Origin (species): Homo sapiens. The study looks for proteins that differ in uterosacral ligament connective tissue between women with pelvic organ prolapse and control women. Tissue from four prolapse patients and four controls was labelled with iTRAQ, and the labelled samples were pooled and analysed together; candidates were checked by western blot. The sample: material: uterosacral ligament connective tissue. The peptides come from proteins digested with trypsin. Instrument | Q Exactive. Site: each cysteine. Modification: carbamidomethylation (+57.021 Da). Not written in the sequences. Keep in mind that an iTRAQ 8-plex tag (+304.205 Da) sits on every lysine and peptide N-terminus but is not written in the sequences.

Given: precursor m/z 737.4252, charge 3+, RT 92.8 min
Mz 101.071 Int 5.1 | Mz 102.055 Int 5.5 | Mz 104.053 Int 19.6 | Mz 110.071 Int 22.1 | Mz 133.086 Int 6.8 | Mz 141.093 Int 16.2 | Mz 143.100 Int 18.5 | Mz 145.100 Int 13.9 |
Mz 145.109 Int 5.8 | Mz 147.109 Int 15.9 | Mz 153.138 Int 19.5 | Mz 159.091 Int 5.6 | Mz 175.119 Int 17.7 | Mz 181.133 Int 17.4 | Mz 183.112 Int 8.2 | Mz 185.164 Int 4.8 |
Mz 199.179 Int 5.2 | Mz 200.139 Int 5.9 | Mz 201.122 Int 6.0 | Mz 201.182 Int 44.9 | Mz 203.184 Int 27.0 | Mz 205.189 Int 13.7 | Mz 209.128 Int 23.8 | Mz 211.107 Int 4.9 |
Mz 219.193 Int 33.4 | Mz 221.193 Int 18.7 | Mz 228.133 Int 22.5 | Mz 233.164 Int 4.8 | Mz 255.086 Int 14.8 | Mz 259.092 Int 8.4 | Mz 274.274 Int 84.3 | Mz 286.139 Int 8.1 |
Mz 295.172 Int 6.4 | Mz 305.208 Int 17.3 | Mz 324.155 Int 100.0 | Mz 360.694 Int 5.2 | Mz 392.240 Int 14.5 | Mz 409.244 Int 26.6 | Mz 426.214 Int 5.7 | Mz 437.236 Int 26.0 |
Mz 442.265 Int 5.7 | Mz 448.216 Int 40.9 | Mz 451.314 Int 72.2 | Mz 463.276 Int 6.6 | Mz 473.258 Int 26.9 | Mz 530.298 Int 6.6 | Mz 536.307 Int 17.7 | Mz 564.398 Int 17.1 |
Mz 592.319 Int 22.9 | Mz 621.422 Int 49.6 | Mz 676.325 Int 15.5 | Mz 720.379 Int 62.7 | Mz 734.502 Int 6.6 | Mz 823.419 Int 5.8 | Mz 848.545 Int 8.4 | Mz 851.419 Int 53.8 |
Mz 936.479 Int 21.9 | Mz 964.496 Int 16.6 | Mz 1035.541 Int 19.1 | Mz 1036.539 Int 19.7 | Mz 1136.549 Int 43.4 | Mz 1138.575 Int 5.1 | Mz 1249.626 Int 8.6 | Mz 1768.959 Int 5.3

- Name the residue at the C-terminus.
  Lysine (K)

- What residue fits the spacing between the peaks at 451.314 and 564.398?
  Gap: 113.084 | Match: leucine or isoleucine (L/I) | Residue mass: 113.084

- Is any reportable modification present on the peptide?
  Modifications to report: none.

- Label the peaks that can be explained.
  451.314  y(1)
720.379  b(4)
851.419  b(5)
621.422  y(3)
1136.549  b(8)
592.319  b(3)
104.053  M immonium
305.208  tag ion
564.398  y(2)
964.496  b(6)
392.240  b(1)
1249.626  b(9)
848.545  y(5)
286.139  internal IGD
463.276  b(2)
734.502  y(4)
823.419  a(5)
102.055  E immonium
101.071  Q immonium

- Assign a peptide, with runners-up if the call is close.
  SAEQMIGDIINLGLK
Estimated probability: 0.99

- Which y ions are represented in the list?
  y1, y2, y3, y4 and y5.

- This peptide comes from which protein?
  Synemin (SYNM, O15061), residues 721 to 735.

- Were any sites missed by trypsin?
  Missed sites: 0.